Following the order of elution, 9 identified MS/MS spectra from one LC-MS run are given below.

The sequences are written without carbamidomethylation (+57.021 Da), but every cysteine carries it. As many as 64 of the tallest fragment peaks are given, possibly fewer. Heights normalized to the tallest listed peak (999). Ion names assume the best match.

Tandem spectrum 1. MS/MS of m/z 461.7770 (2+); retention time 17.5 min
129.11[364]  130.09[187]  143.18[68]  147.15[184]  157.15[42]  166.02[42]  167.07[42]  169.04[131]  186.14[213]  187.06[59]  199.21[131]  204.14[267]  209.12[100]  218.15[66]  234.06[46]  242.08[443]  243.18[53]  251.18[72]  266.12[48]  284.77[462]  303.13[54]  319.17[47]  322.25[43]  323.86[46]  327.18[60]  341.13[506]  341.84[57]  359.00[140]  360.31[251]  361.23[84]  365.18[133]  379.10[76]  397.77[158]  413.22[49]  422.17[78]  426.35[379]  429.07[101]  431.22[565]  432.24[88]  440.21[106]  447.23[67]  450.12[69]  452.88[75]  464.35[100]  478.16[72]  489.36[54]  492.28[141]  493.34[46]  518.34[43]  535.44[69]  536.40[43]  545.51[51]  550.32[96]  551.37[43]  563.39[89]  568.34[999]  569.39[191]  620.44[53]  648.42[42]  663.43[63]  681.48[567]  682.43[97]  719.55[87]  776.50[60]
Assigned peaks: 147.15 (y1), 204.14 (y2), 303.13 (y3), 360.31 (y4), 431.22 (y5), 568.34 (y6), 284.77 (y6++), 681.48 (y7), 341.13 (y7++), 397.77 (y8++), 426.35 (y9++), 129.11 (b2), 242.08 (b3), 492.28 (b5), 563.39 (b6), 620.44 (b7), 719.55 (b8), 776.50 (b9), 186.14 (y2-H2O), 550.32 (y6-H2O), 663.43 (y7-H2O), 327.18 (a4), 464.35 (a5), 452.88 (p-H2O++), 361.23 (y4 isotope), 432.24 (y5 isotope), 493.34 (b5 isotope), 569.39 (y6 isotope), 682.43 (y7 isotope)
Match: AGIIHAGVGK
How sure: 99%
PTMs: none
Calculated monoisotopic mass: 921.5396 Da
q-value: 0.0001
Protein's organism: Methylorubrum extorquens
Observed mass: 921.539 Da

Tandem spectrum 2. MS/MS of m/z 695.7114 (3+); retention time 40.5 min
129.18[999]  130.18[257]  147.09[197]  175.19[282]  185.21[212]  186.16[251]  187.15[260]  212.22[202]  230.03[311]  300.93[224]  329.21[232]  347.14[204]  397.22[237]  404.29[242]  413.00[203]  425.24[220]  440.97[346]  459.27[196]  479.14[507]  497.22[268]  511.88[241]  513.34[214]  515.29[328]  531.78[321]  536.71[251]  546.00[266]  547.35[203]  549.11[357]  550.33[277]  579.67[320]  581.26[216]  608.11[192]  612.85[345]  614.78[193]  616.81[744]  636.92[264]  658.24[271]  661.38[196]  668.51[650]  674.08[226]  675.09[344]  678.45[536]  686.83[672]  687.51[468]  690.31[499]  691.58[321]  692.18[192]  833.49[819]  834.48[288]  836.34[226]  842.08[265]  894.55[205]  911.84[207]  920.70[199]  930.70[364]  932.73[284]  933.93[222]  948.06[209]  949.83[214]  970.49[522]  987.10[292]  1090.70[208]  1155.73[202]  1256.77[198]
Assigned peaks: 147.09 (y1), 347.14 (y3), 404.29 (y4), 930.70 (y9), 515.29 (y10++), 579.67 (y11++), 894.55 (y16++), 658.24 (y18+++), 185.21 (b2), 1155.73 (b10), 692.18 (b12++), 920.70 (b17++), 970.49 (b18++), 129.18 (y1-H2O), 329.21 (y3-H2O)
Match: LALTDREQEVKVSPDGTVK
How sure: 99%
PTMs: none
Calculated monoisotopic mass: 2084.1113 Da
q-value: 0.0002
Observed mass: 2084.112 Da

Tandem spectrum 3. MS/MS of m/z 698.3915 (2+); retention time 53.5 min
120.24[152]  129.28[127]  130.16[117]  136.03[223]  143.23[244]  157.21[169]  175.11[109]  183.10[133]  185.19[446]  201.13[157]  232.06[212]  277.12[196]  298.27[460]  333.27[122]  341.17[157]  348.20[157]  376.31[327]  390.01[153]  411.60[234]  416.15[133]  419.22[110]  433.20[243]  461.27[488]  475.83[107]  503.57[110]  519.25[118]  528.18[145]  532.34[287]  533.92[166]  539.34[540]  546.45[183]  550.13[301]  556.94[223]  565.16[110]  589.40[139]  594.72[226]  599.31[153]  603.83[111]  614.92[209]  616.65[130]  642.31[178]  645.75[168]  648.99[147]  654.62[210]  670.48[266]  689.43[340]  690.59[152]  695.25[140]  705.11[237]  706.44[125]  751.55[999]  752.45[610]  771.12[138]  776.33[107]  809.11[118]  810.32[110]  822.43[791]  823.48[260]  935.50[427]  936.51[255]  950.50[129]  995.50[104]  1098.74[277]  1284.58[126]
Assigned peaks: 175.11 (y1), 232.06 (y2), 539.34 (y5), 751.55 (y7), 376.31 (y7++), 822.43 (y8), 935.50 (y9), 1098.74 (y10), 550.13 (y10++), 185.19 (b2), 298.27 (b3), 461.27 (b4), 157.21 (a2), 546.45 (a5), 689.43 (p-H2O++), 136.03 (Y immonium), 752.45 (y7 isotope), 823.48 (y8 isotope), 936.51 (y9 isotope)
Match: LALYLAPDHAVGR
How sure: 99%
PTMs: none
Calculated monoisotopic mass: 1394.7670 Da
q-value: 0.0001
Observed mass: 1394.768 Da

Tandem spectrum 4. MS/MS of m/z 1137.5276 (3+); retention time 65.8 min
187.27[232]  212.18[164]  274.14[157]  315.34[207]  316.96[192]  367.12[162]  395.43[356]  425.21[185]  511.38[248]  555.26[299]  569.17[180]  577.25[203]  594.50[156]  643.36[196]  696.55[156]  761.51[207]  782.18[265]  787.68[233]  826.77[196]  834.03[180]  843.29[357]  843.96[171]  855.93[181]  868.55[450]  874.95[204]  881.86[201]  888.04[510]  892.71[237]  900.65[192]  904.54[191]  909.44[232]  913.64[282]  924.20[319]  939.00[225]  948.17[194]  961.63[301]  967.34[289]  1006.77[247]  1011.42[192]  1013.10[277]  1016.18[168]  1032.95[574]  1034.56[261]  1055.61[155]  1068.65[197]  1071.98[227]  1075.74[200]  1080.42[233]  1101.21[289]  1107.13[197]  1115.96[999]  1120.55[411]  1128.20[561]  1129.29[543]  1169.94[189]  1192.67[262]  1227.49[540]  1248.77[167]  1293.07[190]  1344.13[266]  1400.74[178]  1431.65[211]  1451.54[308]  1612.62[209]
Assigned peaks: 843.29 (y8), 761.51 (y21+++), 1169.94 (y22++), 1293.07 (y24++), 1032.95 (y29+++), 1612.62 (y30++), 1075.74 (y30+++), 909.44 (b17++), 1068.65 (y20-H2O++), 843.96 (b16-H2O++), 1227.49 (y23++ or b23++)
Match: ADQPVTLTMDGQFENGLVQHVDGDQGHSASEK
How sure: 90%
PTMs: none
Calculated monoisotopic mass: 3409.5481 Da
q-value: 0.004
Observed mass: 3409.561 Da

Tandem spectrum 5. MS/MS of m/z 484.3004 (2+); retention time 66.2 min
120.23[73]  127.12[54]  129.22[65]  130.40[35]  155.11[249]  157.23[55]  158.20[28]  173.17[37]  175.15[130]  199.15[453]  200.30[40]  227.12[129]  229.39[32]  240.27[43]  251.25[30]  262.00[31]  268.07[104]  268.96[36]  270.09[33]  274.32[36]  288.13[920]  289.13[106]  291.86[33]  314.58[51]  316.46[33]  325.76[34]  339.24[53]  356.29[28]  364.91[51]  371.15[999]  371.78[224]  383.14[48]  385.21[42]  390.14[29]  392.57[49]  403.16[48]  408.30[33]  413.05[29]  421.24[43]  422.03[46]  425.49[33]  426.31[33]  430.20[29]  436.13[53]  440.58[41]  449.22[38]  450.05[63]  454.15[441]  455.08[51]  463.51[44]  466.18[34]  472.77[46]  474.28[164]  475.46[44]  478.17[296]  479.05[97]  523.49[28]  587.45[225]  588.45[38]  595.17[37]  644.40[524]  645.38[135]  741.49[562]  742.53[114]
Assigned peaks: 175.15 (y1), 288.13 (y2), 403.16 (y3), 474.28 (y4), 587.45 (y5), 644.40 (y6), 741.49 (y7), 371.15 (y7++), 227.12 (b2), 385.21 (y3-H2O), 199.15 (a2), 588.45 (y5 isotope), 645.38 (y6 isotope), 742.53 (y7 isotope)
Match: LLPGLADLR
How sure: 99%
PTMs: none
Calculated monoisotopic mass: 966.5862 Da
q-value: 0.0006
Protein's organism: Methylorubrum extorquens
Observed mass: 966.586 Da

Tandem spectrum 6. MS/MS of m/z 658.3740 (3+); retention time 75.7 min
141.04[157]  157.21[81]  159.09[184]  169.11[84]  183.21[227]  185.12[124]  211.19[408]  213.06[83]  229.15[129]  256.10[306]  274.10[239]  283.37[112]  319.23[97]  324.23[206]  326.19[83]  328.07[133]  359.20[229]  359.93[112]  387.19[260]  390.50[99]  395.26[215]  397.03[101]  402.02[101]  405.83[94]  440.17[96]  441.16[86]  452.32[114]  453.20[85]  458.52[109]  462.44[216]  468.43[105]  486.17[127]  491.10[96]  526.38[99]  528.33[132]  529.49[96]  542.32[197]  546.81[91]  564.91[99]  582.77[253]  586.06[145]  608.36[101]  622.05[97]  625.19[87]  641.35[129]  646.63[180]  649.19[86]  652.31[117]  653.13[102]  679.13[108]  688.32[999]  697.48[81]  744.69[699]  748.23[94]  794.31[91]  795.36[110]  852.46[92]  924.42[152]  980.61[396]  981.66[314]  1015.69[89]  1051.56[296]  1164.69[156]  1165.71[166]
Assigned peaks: 319.23 (y3), 697.48 (y7), 462.44 (y9++), 980.61 (y10), 1051.56 (y11), 1164.69 (y12), 582.77 (y12++), 688.32 (y14++), 744.69 (y15++), 794.31 (y16++), 159.09 (b2), 274.10 (b3), 387.19 (b4), 486.17 (b5), 542.32 (y6-H2O), 141.04 (b2-H2O), 256.10 (b3-H2O), 359.20 (a4), 981.66 (y10 isotope)
Match: ASDLVLPILAGPEHAVAATK
How sure: 99%
PTMs: none
Calculated monoisotopic mass: 1972.0993 Da
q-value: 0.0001
Observed mass: 1972.100 Da

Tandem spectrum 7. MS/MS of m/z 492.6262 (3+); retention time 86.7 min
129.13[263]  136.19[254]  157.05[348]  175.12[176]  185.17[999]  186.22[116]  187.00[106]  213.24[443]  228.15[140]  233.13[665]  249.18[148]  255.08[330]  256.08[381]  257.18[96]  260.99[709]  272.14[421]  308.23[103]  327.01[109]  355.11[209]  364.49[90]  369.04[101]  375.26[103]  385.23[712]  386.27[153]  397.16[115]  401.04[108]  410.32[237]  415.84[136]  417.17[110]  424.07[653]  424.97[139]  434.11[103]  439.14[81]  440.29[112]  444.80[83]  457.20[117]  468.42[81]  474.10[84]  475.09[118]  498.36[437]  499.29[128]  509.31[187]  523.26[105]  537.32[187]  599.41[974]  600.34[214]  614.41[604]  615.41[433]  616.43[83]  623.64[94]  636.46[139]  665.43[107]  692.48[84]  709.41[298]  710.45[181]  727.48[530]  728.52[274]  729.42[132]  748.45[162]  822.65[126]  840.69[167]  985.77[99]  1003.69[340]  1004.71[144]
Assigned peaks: 175.12 (y1), 272.14 (y2), 385.23 (y3), 498.36 (y4), 599.41 (y5), 727.48 (y6), 364.49 (y6++), 840.69 (y7), 1003.69 (y8), 213.24 (b2), 636.46 (b5), 375.26 (b6++), 157.05 (y1-H2O), 537.32 (b9-H2O++), 185.17 (a2), 136.19 (Y immonium), 386.27 (y3 isotope), 499.29 (y4 isotope), 600.34 (y5 isotope), 728.52 (y6 isotope), 1004.71 (y8 isotope)
Match: VLPYYIQTILPR
How sure: 99%
PTMs: none
Calculated monoisotopic mass: 1474.8548 Da
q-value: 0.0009
Protein's organism: Methylorubrum extorquens
Observed mass: 1474.857 Da

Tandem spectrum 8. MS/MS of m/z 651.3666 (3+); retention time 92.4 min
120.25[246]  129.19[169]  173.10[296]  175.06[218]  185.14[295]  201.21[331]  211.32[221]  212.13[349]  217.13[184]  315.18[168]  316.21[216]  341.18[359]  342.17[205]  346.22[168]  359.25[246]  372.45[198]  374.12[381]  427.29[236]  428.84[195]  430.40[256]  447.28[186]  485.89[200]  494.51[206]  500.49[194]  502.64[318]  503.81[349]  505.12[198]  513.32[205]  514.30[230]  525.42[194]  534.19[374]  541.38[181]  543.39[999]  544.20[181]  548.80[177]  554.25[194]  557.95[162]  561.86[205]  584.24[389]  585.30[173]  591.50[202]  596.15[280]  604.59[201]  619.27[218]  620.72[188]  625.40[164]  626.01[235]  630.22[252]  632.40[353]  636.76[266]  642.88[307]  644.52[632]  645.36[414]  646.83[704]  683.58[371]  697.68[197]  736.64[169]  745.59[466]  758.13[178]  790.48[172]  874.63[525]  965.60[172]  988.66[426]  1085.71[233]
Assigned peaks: 359.25 (y3), 430.40 (y4), 644.52 (y6), 745.59 (y7), 874.63 (y8), 988.66 (y9), 1085.71 (y10), 185.14 (b2), 604.59 (b11++), 525.42 (y5-H2O), 485.89 (y9-H2O++), 543.39 (y5 or y10++), 120.25 (F immonium)
Match: ALPFEPLVPNETTIAAIR
How sure: 99%
PTMs: none
Calculated monoisotopic mass: 1951.0779 Da
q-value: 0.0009
Protein's organism: Methylorubrum extorquens
Observed mass: 1951.078 Da

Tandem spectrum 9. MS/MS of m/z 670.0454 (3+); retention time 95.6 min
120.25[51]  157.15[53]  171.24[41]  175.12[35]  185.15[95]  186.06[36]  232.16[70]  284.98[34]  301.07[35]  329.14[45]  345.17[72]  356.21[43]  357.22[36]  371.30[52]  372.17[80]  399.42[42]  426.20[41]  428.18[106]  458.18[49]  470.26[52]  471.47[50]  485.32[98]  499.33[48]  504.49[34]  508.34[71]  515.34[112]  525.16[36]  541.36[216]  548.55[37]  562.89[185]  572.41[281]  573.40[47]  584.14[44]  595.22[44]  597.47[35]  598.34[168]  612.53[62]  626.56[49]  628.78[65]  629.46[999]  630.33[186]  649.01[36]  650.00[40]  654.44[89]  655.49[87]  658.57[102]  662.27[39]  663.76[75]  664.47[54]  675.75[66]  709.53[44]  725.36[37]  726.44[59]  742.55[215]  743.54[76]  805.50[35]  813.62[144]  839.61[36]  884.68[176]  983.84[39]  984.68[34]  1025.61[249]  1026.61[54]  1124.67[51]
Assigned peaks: 175.12 (y1), 232.16 (y2), 515.34 (y5), 572.41 (y6), 629.46 (y7), 742.55 (y8), 813.62 (y9), 884.68 (y10), 185.15 (b2), 371.30 (b4), 541.36 (b6), 654.44 (b7), 839.61 (b9), 1025.61 (b11), 1124.67 (b12), 562.89 (b12++), 598.34 (b13++), 573.40 (y6 isotope), 630.33 (y7 isotope), 743.54 (y8 isotope), 1026.61 (b11 isotope)
Match: IAADAVIANADVAALGGGLLGR
How sure: 99%
PTMs: none
Calculated monoisotopic mass: 2007.1113 Da
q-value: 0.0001
Protein's organism: Methylorubrum extorquens
Observed mass: 2007.114 Da

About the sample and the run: Organism of origin: Methylorubrum extorquens PA1. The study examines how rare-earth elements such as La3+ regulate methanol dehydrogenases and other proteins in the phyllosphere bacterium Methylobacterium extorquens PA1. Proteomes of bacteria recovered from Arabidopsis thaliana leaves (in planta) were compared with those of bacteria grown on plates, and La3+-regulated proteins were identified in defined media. Conditions of this sample: strain: PA1; material: bacterial cells; setting: in planta (Arabidopsis thaliana phyllosphere). Proteins were proteolysed with trypsin. Acquisition: HCD on Orbitrap Fusion. Fragment m/z values are accurate only to about 0.5.